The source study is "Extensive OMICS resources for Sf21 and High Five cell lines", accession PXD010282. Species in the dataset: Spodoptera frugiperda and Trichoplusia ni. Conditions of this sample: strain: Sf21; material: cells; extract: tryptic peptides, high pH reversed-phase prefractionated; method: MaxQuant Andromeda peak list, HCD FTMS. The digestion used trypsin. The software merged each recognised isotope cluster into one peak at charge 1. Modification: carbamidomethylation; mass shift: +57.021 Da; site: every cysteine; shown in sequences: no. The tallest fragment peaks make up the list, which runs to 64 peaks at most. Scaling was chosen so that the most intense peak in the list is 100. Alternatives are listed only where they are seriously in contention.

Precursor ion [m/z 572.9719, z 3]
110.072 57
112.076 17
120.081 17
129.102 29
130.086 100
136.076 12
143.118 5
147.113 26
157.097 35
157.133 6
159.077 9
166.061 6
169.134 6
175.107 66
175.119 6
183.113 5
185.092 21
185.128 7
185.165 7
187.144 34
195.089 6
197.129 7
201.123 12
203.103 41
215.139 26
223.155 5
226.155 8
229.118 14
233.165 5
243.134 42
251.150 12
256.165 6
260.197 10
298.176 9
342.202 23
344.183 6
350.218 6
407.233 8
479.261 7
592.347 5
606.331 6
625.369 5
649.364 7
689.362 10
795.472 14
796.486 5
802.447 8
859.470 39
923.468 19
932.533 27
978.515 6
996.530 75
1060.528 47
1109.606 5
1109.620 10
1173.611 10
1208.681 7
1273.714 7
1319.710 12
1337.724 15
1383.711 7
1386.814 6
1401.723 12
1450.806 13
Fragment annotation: 147.113 [y1 +K]; 260.197 [y2 +I]; 407.233 [y3 +M[Oxidation]]; 606.331 [y5 +AQ]; 923.468 [y8 +GLM[Oxidation]]; 1060.528 [y9 +H]; 1173.611 [y10 +I]; 1401.723 [y12 +EV]; 203.103 [b2 +TT]; 129.102 [y1-H2O]; 130.086 [y1-NH3]; 689.362 [y6-CH4SO]; 802.447 [y7-CH4SO]; 859.470 [y8-CH4SO]; 996.530 [y9-CH4SO]; 1109.620 [y10-CH4SO]; 1208.681 [y11-CH4SO]; 1337.724 [y12-CH4SO]; 1383.711 [y12-H2O]; 1450.806 [y13-CH4SO]; 185.092 [b2-H2O]; 298.176 [b3-H2O]; 175.107 [a2]; 342.202 [int(IEV)]; 344.183 [int(TIE)]; 350.218 [int(VIH)]; 479.261 [int(EVIH)]; 110.072 [imm H]
Assignment: TTIEVIHGLM[Oxidation]AQM[Oxidation]IK
P(correct): 99%
Alternatives: nothing close
Molecular formula: C74H129N19O23S2; Theoretical neutral mass: 1715.8950 Da; Precursor error: -0.7 ppm; Intensity explained: 62%; Bond coverage: 9 of 14; Order taken from the database: E4-V5, G8-M10, A11-Q12